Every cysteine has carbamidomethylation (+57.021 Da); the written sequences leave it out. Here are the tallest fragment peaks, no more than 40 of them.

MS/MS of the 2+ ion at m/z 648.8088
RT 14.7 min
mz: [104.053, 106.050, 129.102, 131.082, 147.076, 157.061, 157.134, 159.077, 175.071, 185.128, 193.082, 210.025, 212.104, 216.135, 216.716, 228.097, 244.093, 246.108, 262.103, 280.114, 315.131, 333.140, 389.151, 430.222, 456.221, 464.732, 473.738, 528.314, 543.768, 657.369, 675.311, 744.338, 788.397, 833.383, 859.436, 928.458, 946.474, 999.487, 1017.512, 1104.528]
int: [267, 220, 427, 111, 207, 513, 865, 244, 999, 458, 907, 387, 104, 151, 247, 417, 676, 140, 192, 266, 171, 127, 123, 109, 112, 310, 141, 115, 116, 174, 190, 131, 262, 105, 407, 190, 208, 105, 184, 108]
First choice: ALSKQEMASASSS
Assignment confidence: 99%
Modifications: none | Elemental formula: C51H89N15O22S | Calculated mass: 1295.6027 Da | Precursor error: +0.2 ppm | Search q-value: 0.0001 | Measured neutral mass: 1295.603 Da | Termini: one end was not made by the enzyme
Assignments:
| m/z | ion |
|---|---|
| 106.050 | y1 |
| 193.082 | y2 |
| 280.114 | y3 |
| 185.128 | b2 |
| 528.314 | b5 |
| 788.397 | b7 |
| 859.436 | b8 |
| 430.222 | b8++ |
| 946.474 | b9 |
| 473.738 | b9++ |
| 1017.512 | b10 |
| 1104.528 | b11 |
| 175.071 | y2-H2O |
| 262.103 | y3-H2O |
| 333.140 | y4-H2O |
| 928.458 | b9-H2O |
| 464.732 | b9-H2O++ |
| 999.487 | b10-H2O |
| 543.768 | b11-H2O++ |
| 157.134 | a2 |
| 131.082 | internal-AS-CO |
| 159.077 | internal-AS |
| 216.135 | internal-SK |
| 228.097 | internal-SAS-H2O |
| 246.108 | internal-SAS |
| 389.151 | internal-QEM |
| 104.053 | imm M |

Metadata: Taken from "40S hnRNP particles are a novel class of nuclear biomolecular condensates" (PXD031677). Sampled organism(s): Homo sapiens. Proteins were subjected to digestion with trypsin.